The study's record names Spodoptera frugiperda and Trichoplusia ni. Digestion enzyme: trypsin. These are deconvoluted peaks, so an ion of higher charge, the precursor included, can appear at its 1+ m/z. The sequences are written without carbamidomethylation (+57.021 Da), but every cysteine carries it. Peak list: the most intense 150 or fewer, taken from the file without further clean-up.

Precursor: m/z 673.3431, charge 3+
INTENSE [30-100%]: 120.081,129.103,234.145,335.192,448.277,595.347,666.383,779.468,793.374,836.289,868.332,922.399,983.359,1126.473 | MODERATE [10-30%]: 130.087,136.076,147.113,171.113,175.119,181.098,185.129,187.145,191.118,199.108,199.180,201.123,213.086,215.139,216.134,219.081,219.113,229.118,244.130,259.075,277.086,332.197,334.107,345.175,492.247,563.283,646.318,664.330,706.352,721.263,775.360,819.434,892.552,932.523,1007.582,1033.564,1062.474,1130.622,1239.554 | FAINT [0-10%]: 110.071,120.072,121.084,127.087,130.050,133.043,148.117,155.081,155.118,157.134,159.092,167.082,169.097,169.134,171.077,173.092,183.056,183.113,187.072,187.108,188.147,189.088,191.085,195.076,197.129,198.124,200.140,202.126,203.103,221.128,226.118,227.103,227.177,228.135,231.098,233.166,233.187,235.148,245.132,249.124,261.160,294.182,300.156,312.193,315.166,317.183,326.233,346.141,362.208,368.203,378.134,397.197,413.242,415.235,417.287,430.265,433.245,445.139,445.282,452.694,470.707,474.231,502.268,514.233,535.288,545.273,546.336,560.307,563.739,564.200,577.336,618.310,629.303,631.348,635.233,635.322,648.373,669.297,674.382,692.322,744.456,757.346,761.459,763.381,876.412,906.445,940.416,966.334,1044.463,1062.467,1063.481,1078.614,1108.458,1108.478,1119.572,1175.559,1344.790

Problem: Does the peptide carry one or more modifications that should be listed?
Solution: Reportable modification: yes; oxidation on M8.

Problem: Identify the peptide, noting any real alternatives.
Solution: KDTFATEM(ox)ADLLAFLTSK (prob. 0.99)

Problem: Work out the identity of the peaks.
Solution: 666.383 is y6 | 335.192 is y3 | 120.081 is immonium F | 779.468 is y7 | 1126.473 is b10 | 129.103 is y1-H2O | 595.347 is y5 | 234.145 is y2 | 793.374 is b7 | 448.277 is y4 | 922.399 is b8-H2O | 201.123 is DL-CO internal | 147.113 is y1 | 332.197 is LAF internal | 187.145 is LT-CO internal | 775.360 is b7-H2O | 563.283 is b5 | 892.552 is y8 | 244.130 is b2 | 646.318 is b6-H2O | 1007.582 is y9 | 219.113 is FA internal | 130.087 is y1-NH3 | 1062.474 is b10-CH4SO | 334.107 is M(ox)AD internal | 199.180 is LL-CO internal | 664.330 is b6 | 259.075 is EM(ox)-H2O internal | 1239.554 is b11 | 216.134 is a2 | 219.081 is M(ox)A internal | 277.086 is EM(ox) internal | 229.118 is DL internal | 215.139 is LT internal | 345.175 is b3 | 185.129 is LA internal | 492.247 is b4 | 191.118 is FA-CO internal | 213.086 is TE-H2O internal | 433.245 is AFLT internal | 940.416 is b8 | 1078.614 is y10 | 227.177 is LL internal | 261.160 is FL internal | 233.166 is FL-CO internal | 226.118 is b2-H2O | 317.183 is a3 | 430.265 is y4-H2O | 300.156 is ADL internal | 413.242 is ADLL internal | 1063.481 is b10-CH4SO M+1 | 197.129 is LT-H2O internal | 191.085 is M(ox)A-CO internal | 362.208 is FLT internal | 1175.559 is b11-CH4SO | 157.134 is LA-CO internal | 474.231 is b4-H2O | 1108.458 is b10-H2O | 876.412 is b8-CH4SO | 378.134 is TEM(ox) internal | 187.072 is AD internal | 121.084 is immonium F M+1 | 231.098 is TE internal | 227.103 is b2-NH3 | 545.273 is b5-H2O | 173.092 is b3^2 | 221.128 is TF-CO internal | 535.288 is a5 | 761.459 is y7-H2O | 249.124 is TF internal | 445.282 is LLAF internal | 171.077 is TS-H2O internal | 563.739 is b10^2 | 189.088 is TS internal | 202.126 is DL-CO internal M+1 | 235.148 is y2 M+1 | 470.707 is b8^2 | 648.373 is y6-H2O | 577.336 is y5-H2O | 203.103 is TE-CO internal | 245.132 is b2 M+1 | 188.147 is LT-CO internal M+1 | 148.117 is y1 M+1

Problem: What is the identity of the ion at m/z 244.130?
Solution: It is b2 at m/z 244.130: the first 2 residues (KD), charge 1+.

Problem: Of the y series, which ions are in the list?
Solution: y1, y2, y3, y4, y5, y6, y7, y8, y9 and y10.

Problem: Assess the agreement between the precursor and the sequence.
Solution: We calculate m/z 673.3432, so the error is -0.2 ppm.

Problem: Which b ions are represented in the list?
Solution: b2, b3, b4, b5, b6, b7, b8, b10 and b11.